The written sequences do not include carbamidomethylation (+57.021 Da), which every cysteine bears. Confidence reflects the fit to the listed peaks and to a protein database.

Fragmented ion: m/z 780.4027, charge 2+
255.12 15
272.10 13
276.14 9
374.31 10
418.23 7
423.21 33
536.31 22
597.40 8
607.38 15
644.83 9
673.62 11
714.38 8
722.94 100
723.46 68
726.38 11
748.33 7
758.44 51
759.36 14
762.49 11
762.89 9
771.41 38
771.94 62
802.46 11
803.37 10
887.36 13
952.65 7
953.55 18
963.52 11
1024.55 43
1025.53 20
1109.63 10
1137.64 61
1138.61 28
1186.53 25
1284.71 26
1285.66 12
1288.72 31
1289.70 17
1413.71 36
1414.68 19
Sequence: DRPVEENLALFEK
Estimated probability: 0.99
Other contenders: none found
Backbone bonds with an ion: 9 of 12 | Protein's organism: Prymnesium parvum | Precursor neutral mass: 1558.791 Da | Stretches of unproven order: P3-E5, N7-L8
Peak labels: 276.14 y2, 423.21 y3, 536.31 y4, 607.38 y5, 418.23 y7(2+), 963.52 y8, 1288.72 y11, 644.83 y11(2+), 722.94 y12(2+), 272.10 b2, 597.40 b5, 726.38 b6, 953.55 b8, 1024.55 b9, 1137.64 b10, 1284.71 b11, 1413.71 b12, 255.12 b2-NH3, 1109.63 a10, 771.41 parent-H2O(2+), 1025.53 b9 13C, 1138.61 b10 13C, 1285.66 b11 13C, 1289.70 y11 13C, 1414.68 b12 13C

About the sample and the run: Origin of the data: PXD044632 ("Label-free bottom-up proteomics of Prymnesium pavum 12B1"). Origin (species): Prymnesium parvum. The sample was digested using trypsin. Instrument = Orbitrap Fusion; fragmentation = CID. Fragment m/z values are accurate only to about 0.5.